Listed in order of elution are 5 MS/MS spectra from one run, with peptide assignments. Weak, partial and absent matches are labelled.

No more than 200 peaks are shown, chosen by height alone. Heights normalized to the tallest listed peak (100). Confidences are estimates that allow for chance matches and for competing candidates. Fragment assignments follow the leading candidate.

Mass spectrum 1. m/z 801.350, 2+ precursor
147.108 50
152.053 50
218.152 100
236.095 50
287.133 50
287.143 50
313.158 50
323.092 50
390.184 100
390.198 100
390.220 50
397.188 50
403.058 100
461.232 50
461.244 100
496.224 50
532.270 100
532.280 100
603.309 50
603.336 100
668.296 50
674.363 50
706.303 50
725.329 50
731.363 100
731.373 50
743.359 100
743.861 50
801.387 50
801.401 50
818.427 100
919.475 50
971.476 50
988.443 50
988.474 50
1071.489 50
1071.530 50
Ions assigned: 218.152 [y2] | 390.198 [y4] | 461.232 [y5] | 532.270 [y6] | 603.309 [y7] | 731.363 [y9] | 287.133 [b4] | 988.474 [y12-H3PO4] | 706.303 [y17-H2O^2] | 397.188 [b6-H2O]
ID: ATGGAGTS(ph)TSGAAAAGDAK
Estimated confidence: 0.50
Close rivals: ATGGAGTST(ph)SGAAAAGDAK (0.25); ATGGAGTSTS(ph)GAAAAGDAK (0.15)
The fragments leave the site open.
From protein: 26S proteasome non-ATPase regulatory subunit 1 homolog (CHLRE_17g727950v5, A0A2K3CQS9)

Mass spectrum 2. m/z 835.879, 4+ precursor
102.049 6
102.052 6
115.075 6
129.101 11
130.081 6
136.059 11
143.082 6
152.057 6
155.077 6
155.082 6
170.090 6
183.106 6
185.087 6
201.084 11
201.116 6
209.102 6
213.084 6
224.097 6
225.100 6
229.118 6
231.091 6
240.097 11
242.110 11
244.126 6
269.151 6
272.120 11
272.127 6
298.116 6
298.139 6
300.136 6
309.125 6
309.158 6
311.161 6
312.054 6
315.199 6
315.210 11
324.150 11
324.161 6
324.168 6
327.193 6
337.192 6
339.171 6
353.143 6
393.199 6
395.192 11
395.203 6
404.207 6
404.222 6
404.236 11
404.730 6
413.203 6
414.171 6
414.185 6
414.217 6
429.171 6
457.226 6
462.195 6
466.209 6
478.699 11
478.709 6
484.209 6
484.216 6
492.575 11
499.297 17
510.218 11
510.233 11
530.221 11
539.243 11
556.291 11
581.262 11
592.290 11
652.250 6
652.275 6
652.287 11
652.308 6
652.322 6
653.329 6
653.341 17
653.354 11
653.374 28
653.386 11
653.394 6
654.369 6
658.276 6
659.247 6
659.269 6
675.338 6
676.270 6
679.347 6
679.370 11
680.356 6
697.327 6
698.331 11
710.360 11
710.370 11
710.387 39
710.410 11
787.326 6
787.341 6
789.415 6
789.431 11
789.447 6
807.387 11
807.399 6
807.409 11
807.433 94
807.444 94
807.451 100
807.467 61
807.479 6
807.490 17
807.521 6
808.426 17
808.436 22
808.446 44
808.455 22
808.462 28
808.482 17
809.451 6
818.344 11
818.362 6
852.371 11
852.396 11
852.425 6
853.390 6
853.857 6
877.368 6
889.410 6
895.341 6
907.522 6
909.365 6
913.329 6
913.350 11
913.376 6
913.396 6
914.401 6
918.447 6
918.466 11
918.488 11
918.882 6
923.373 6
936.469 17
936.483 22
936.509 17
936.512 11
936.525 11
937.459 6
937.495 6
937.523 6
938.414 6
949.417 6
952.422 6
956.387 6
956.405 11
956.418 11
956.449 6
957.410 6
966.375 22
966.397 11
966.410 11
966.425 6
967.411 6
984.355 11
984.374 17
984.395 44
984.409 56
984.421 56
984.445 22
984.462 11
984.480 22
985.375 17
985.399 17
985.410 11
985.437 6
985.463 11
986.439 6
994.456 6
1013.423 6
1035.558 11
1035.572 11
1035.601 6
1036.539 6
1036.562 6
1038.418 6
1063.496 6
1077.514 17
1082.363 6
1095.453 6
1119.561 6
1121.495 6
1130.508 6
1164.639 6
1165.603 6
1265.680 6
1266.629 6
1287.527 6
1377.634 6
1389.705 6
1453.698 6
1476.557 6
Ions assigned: 315.199 [y3] | 499.297 [y5] | 653.354 [y7] | 710.387 [y8] | 807.433 [y9] | 404.222 [y9^2] | 936.483 [y10] | 1035.558 [y11] | 530.221 [b4] | 659.269 [b5] | 787.326 [b6] | 1082.363 [b9] | 1476.557 [b13] | 1038.418 [b20^2] | 129.101 [y1-H2O] | 789.431 [y9-H2O] | 918.466 [y10-H2O] | 1389.705 [y15-H2O] | 414.171 [b7-NH3^2] | 913.350 [b8-H3PO4] | 984.395 [b9-H3PO4] | 818.344 [b16-H3PO4^2] | 853.857 [b17-H3PO4^2]
ID: EREDEQGS(ph)APPEADAAAEAATEVEPGPGPSPAK
Estimated confidence: 0.85
Modified residues: phosphorylation on S8 | Calculated mass: 3339.4416 Da | From protein: USP domain-containing protein (CHLRE_17g721600v5, A0A2K3CQB8)

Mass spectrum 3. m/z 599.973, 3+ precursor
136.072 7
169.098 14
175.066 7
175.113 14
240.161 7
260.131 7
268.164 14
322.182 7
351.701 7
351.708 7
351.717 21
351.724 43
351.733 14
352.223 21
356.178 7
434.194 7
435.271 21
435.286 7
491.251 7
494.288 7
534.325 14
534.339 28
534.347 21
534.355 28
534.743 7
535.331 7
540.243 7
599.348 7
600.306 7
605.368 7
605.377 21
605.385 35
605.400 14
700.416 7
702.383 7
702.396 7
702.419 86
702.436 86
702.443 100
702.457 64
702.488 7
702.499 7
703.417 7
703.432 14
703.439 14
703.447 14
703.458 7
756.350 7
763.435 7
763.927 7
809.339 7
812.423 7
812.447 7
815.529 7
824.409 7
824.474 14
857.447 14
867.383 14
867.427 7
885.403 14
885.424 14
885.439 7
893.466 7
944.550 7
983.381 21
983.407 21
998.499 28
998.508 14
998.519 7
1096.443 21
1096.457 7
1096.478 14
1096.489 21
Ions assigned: 322.182 [y2] | 435.271 [y3] | 534.339 [y4] | 605.377 [y5] | 702.436 [y6] | 351.717 [y6^2] | 815.529 [y7] | 944.550 [y8] | 700.416 [y12^2] | 812.423 [y14^2] | 983.381 [b9] | 1096.457 [b10] | 763.435 [y14-H3PO4^2] | 756.350 [b8-H3PO4] | 885.403 [b9-H3PO4] | 998.499 [b10-H3PO4] | 268.164 [internal PAV]
ID: SSS(ph)GGRLEELPAVLFR
Estimated confidence: 0.90
Close rivals: S(ph)SSGGRLEELPAVLFR (0.05)
The fragments leave the site open.
Modified residues: phosphorylation on S3 | Calculated mass: 1796.8822 Da | From protein: Uncharacterized protein (CHLRE_12g530850v5, A0A2K3D4T2)

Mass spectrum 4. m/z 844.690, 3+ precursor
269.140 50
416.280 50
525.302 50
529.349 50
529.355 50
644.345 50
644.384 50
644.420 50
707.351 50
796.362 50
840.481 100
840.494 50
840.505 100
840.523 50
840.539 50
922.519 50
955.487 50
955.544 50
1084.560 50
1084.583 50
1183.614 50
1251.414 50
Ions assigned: 529.349 [y4] | 644.384 [y5] | 840.494 [y7] | 1084.560 [y9] | 1183.614 [y10] | 1251.414 [b13-H3PO4]
ID: AS(ph)AGAADDS(ph)DNDVVEDPVDLLQR
Estimated confidence: 0.60

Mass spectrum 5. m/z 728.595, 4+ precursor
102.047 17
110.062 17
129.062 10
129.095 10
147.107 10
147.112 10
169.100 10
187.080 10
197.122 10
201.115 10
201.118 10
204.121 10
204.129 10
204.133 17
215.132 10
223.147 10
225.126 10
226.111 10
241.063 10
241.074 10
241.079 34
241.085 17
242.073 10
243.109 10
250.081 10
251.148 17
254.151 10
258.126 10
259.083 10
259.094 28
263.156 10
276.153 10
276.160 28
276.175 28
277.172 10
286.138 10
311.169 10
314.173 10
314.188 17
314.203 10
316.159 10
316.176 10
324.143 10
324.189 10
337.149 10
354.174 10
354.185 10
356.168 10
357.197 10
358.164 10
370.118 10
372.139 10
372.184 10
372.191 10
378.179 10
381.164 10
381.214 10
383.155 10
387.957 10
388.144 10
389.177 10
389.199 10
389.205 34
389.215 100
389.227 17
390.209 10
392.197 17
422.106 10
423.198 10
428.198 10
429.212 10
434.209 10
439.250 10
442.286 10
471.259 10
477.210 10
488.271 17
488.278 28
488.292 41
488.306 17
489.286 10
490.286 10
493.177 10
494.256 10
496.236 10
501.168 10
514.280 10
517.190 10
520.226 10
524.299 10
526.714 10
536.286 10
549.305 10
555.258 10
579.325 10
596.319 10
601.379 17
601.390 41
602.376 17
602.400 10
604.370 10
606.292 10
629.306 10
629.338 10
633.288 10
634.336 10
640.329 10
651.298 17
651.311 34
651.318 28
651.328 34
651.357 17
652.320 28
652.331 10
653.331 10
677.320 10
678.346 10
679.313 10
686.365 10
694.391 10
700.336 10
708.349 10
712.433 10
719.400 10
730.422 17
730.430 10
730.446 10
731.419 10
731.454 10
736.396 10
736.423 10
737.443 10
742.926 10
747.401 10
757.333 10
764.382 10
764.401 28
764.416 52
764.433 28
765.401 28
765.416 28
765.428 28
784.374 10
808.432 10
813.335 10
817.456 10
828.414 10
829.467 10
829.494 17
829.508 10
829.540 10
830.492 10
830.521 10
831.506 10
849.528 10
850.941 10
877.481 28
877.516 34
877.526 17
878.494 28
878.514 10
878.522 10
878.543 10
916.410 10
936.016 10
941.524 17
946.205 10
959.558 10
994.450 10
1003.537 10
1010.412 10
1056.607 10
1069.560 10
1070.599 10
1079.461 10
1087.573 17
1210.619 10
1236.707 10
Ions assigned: 147.112 [y1] | 204.133 [y2] | 389.215 [y4] | 488.278 [y5] | 601.379 [y6] | 730.422 [y7] | 829.494 [y8] | 1087.573 [y10] | 251.148 [b2] | 423.198 [b4] | 536.286 [b5] | 651.311 [b6] | 764.401 [b7] | 877.481 [b8] | 439.250 [b8^2] | 372.191 [y4-NH3] | 471.259 [y5-NH3] | 357.197 [y7-NH3^2] | 1069.560 [y10-H2O] | 1003.537 [b10-H3PO4] | 736.396 [a7] | 243.109 [internal GQG] | 358.164 [internal EEV] | 731.419 [y7+i] | 765.401 [b7+i] | 830.492 [y8+i]
ID: HLGDLDLLGS(ph)AGS(ph)GLEEEEVELVGQGK
Estimated confidence: 0.99
Modified residues: phosphorylation on S10 and phosphorylation on S13 | Calculated mass: 2910.2937 Da | From protein: 1,4-alpha-glucan branching enzyme (CHLRE_08g373450v5, A0A2K3DHJ2)

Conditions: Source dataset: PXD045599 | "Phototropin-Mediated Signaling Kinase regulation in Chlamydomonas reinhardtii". The biological material was derived from Chlamydomonas reinhardtii. The digestion used trypsin. Data acquired on TripleTOF 5600.